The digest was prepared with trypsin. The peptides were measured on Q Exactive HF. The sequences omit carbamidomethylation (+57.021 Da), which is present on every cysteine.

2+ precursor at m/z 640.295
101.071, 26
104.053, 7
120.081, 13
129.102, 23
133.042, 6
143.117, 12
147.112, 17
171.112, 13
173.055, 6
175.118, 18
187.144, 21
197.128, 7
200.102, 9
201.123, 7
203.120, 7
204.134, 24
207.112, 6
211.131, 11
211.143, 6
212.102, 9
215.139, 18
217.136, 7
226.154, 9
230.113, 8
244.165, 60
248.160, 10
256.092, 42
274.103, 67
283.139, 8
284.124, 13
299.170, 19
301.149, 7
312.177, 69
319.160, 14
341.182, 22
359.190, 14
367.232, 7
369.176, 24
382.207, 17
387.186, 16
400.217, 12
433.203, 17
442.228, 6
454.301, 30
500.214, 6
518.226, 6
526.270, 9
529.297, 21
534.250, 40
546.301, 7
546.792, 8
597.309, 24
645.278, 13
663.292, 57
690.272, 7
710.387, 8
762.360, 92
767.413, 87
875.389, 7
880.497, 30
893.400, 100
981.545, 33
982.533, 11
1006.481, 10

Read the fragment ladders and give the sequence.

The 2+ precursor at m/z 640.295 corresponds to a neutral mass of 1278.575 Da.

y ions: C-terminus first, starting mass water plus a proton (19.018):
y1 147.112: +128.094 = K
y2 204.134: +57.022 = G
y3 319.160: +115.026 = D
y4 433.203: +114.043 = N
y5 534.250: +101.047 = T
y6 663.292: +129.042 = E
y7 762.360: +99.068 = V
y8 893.400: +131.040 = M
y9 1006.481: +113.081 = L/I
Beyond the last y ion, up to the whole peptide (MH+): 273.10 = a gap consistent with C(+57.02) + L/I, or S + W

b series | from N-terminus | start H+ (1.007):
b2 173.055: +172.048 = a gap consistent with D + G
b3 274.103: +101.048 = T
b4 387.186: +113.083 = L/I
b5 518.226: +131.040 = M

Reading, N- to C-terminus: {172.048}TLMVETNDGK (unresolved stretches are given as masses). Mass does not tell L from I, so L stands for either.

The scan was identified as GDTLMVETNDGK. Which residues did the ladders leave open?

172.048: GD, 172.048 by calculation
Peptide mass: 1278.576 Da (calculated).

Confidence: 0.99
Peaks accounted for: 893.40: y8, 762.36: y7, 274.10: b3, 663.29: y6, 256.09: b3-H2O, 534.25: y5, 204.13: y2, 369.18: b4-H2O, 129.10: y1-H2O, 187.14: int TL-CO, 215.14: int TL, 433.20: y4, 147.11: y1, 387.19: b4, 359.19: a4, 319.16: y3, 645.28: y6-H2O, 1006.48: y9, 104.05: immonium M, 197.13: int TL-H2O, 301.15: y3-H2O, 875.39: y8-H2O, 173.06: b2, 500.21: b5-H2O, 518.23: b5